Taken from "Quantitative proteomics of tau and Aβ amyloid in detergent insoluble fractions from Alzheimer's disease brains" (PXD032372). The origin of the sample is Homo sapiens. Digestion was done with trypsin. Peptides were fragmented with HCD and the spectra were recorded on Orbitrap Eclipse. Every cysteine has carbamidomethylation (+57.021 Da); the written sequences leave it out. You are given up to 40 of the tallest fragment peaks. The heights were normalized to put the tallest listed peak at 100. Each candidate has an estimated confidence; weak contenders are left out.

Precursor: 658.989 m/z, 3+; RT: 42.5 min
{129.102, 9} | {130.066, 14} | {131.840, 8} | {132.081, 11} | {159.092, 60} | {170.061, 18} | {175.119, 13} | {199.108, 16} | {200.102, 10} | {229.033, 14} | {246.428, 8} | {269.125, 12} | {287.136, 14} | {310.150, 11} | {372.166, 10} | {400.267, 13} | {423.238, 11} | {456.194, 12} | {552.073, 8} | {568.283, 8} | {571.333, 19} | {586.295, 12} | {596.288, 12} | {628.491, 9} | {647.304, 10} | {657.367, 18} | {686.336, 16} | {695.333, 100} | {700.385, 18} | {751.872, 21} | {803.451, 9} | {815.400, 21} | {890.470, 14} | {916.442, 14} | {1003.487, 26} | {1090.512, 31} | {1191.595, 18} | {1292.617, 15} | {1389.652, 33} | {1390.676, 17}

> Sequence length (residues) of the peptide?
It has 18 residues.

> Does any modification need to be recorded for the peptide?
Nope.

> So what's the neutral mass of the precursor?
Taking the proton mass 1.00728 off the m/z and then multiplying by 3 gives 1973.945 Da.

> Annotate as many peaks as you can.
175.119: y1; 400.267: y3; 571.333: y5; 700.385: y6; 815.400: y7; 916.442: y8; 1003.487: y9; 1090.512: y10; 596.288: y11 2+; 1292.617: y12; 1389.652: y13; 695.333: y13 2+; 751.872: y14 2+; 372.166: b3; 586.295: b5; 686.336: y13-H2O 2+; 456.194: b4-NH3; 568.283: b5-H2O; 199.108: internal PT; 269.125: internal GNP; 287.136: internal GQT; 159.092: Imm-W

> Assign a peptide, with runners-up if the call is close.
1. WGQTLPTTSSTDEGNPKR 0.99

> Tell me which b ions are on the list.
b3 and b5.

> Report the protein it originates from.
Spectrin beta chain, non-erythrocytic 4 (SPTBN4, Q9H254), residues 2535 to 2552.

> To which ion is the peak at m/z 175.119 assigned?
m/z 175.119 is due to y1, that is, the last residue (R), charge 1+.

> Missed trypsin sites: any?
Yes; the enzyme missed 1, after K17.